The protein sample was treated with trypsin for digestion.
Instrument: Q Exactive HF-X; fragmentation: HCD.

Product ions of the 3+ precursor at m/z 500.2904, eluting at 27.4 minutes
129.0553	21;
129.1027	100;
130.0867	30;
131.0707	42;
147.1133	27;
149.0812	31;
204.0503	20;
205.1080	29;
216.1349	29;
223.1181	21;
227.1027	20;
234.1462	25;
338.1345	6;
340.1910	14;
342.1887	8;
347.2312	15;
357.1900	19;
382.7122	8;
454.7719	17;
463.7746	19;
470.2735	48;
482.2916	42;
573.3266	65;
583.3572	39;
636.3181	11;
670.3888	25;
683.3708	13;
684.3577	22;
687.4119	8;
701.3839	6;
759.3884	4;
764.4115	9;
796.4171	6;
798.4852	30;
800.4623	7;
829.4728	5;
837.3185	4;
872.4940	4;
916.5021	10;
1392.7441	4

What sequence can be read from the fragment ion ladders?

Given a precursor m/z of 500.2904 and a charge of 3+, the neutral mass equals 1497.849 Da.

y ions in order from the C-terminus, measured from water plus a proton (19.018):
y1 147.1133: +128.0955 = K
y2 234.1462: +87.0329 = S
y3 347.2312: +113.0850 = L/I
y5 573.3266: +226.0954 = perhaps E + P (order unknown)
y6 701.3839: +128.0573 = Q
y7 829.4728: +128.0889 = K
y8 916.5021: +87.0293 = S
From the final y ion to the full peptide (MH+): 582.35 = a gap, left open

Starting from a proton (1.007), the b series reads from the N-terminus:
b(n) 357.1900: +356.1827 = a gap, left open
b(n) 470.2735: +113.0835 = L/I
b(n) 583.3572: +113.0837 = L/I
b(n) 670.3888: +87.0316 = S
b(n) 798.4852: +128.0964 = K

Result: [gap 356.1827]LLSKQ[gap 226.0954]LSK, incomplete where a mass is shown. L = Leu or Ile.

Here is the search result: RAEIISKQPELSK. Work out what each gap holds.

Gap 356.1827 -> RAE (356.181)
Gap 226.0954 -> PE (226.095)
Total: 1497.851 Da calculated, 1497.849 Da from the precursor.

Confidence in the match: 99%
Peaks accounted for: y1-H2O 129.1027, y1-NH3 130.0867, y1 147.1133, y2-H2O 216.1349, int. PE 227.1027, y2 234.1462, y6-H2O^2 342.1887, y3 347.2312, b3 357.1900, b8-H2O^2 454.7719, b8^2 463.7746, b4 470.2735, y5 573.3266, b5 583.3572, b6 670.3888, y6-H2O 683.3708, y6-NH3 684.3577, y6 701.3839, b7 798.4852, y7 829.4728, y8 916.5021